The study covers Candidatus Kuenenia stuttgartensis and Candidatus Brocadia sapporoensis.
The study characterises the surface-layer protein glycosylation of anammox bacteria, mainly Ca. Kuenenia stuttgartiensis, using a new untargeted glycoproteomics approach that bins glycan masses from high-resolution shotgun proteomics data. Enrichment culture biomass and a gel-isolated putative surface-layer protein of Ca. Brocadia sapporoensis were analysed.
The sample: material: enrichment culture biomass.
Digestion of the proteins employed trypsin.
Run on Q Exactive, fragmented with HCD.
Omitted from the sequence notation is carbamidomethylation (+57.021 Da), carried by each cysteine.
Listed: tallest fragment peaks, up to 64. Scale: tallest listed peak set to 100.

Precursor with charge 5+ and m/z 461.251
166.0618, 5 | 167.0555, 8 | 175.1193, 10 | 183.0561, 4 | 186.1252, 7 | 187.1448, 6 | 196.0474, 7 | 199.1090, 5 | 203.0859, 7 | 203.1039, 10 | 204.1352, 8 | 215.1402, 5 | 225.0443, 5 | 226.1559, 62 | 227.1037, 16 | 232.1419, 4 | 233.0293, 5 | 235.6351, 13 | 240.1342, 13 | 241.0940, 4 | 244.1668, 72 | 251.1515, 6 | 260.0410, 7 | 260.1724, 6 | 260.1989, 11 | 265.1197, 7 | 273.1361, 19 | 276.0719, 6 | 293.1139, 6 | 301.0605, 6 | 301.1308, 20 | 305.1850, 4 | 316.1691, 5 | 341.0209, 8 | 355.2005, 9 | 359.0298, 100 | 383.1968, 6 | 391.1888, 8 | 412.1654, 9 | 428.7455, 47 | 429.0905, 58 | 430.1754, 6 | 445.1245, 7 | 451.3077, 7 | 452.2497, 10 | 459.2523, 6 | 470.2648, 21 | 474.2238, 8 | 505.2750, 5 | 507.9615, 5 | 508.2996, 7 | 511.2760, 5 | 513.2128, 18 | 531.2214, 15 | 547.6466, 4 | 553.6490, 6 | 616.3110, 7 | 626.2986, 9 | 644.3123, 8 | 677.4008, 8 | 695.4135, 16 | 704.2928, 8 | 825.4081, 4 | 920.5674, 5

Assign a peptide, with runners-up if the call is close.
1. HYETIHSEKEKPKPKPEPK [99%]

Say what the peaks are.
- 226.1559: y2-H2O
- 235.6351: y4^2
- 244.1668: y2
- 273.1361: a2
- 301.1308: b2
- 355.2005: y3-H2O
- 391.1888: b6^2
- 412.1654: b3-H2O
- 430.1754: b3
- 451.3077: internal KPKP
- 452.2497: y4-H2O
- 470.2648: y4
- 474.2238: internal SEKE
- 507.9615: y13^3
- 508.2996: y13^3 iso1
- 513.2128: b4-H2O
- 531.2214: b4
- 553.6490: y14^3
- 616.3110: a5
- 626.2986: b5-H2O
- 644.3123: b5
- 677.4008: y6-H2O
- 695.4135: y6
- 920.5674: y8

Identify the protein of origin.
DUF11 domain-containing protein (KsCSTR_05100, Q1Q073, Kuenenia stuttgartiensis), residues 54 to 72.

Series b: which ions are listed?
b2, b3, b4, b5 and b6.

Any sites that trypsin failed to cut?
1 missed, following K9.